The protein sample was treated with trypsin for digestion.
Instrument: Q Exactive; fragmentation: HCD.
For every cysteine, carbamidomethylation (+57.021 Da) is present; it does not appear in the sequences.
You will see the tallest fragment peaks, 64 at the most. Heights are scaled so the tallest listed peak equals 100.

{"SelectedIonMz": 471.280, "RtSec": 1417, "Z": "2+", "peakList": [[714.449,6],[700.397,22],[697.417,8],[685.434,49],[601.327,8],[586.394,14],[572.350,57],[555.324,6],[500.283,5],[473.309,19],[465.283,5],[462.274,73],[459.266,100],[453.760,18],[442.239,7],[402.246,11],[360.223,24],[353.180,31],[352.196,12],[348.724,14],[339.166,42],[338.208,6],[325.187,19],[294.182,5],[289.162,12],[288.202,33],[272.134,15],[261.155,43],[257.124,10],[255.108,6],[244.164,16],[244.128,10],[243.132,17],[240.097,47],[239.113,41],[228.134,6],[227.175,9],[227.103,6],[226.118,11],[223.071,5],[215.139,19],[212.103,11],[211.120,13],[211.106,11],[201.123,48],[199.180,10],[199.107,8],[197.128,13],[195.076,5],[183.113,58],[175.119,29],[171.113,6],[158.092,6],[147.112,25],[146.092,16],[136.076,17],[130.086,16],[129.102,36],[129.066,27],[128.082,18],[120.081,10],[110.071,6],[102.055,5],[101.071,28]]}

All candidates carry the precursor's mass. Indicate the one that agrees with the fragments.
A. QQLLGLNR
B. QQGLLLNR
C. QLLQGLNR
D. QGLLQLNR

QQLLGLNR, option A. Series b and y, matched ions: 7 for A, 5 for B, 5 for C and 3 for D.

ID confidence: 99%
Fragment assignments:
101.071: a1
158.092: y1-NH3
171.113: LG internal
175.119: y1
199.180: LL-CO internal
227.175: LL internal
228.134: LN internal
239.113: b2-H2O
240.097: b2-NH3
257.124: b2
272.134: y2-NH3
289.162: y2
352.196: b3-H2O
353.180: b3-NH3
402.246: y3
442.239: y4-NH3
459.266: y4
462.274: parent-H2O++
465.283: b4-H2O
555.324: y5-NH3
572.350: y5
685.434: y6